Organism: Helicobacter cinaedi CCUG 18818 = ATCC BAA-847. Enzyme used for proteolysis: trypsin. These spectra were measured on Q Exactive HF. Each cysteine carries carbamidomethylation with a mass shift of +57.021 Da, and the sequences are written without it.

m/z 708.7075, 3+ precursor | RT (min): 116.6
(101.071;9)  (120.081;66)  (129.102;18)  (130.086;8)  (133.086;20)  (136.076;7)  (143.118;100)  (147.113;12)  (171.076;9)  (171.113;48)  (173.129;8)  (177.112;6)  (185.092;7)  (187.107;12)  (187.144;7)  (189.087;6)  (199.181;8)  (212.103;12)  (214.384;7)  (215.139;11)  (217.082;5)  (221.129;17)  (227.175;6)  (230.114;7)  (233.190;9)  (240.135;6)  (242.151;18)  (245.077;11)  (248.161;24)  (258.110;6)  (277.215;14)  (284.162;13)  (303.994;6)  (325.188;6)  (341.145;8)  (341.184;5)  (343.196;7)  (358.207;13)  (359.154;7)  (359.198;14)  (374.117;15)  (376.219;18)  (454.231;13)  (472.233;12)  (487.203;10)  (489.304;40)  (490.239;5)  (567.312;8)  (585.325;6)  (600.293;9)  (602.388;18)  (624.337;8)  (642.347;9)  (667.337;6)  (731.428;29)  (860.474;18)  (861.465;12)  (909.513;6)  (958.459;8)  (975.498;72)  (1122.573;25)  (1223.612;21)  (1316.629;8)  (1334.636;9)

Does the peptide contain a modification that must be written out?
Yes; deamidation on N12.

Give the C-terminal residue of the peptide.
Lysine, written K.

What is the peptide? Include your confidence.
AVSTSTLLQTFN[+0.9840]EEILQTK (firm)

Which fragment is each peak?
- a2, 143.12
- y8, 975.50
- immonium F, 120.08
- b2, 171.11
- y4, 489.30
- y6, 731.43
- y9, 1122.57
- y2, 248.16
- y10, 1223.61
- y3, 376.22
- y7, 860.47
- y1-H2O, 129.10
- y5, 602.39
- LQ internal, 242.15
- N[+0.9840]EE internal, 374.12
- y3-H2O, 358.21
- y1, 147.11
- QT-H2O internal, 212.10
- VS internal, 187.11
- TL internal, 215.14
- N[+0.9840]E internal, 245.08
- N[+0.9840]EEI internal, 487.20
- ST-H2O internal, 171.08
- b7-H2O, 642.35
- y11-NH3, 1334.64
- immonium Q, 101.07
- y1-NH3, 130.09
- LL-CO internal, 199.18
- TL-CO internal, 187.14
- LQT internal, 343.20
- QT internal, 230.11
- ST internal, 189.09
- LL internal, 227.18
- y11-H2O++, 667.34
- b3-H2O, 240.14
- LQT-H2O internal, 325.19
- b4-H2O, 341.18
- N[+0.9840]E-CO internal, 217.08

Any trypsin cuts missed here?
Zero.

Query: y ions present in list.
y1, y2, y3, y4, y5, y6, y7, y8, y9 and y10.

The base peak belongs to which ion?
m/z 143.118 is identified as a2, representing the first 2 residues (AV), charge 1+, minus CO.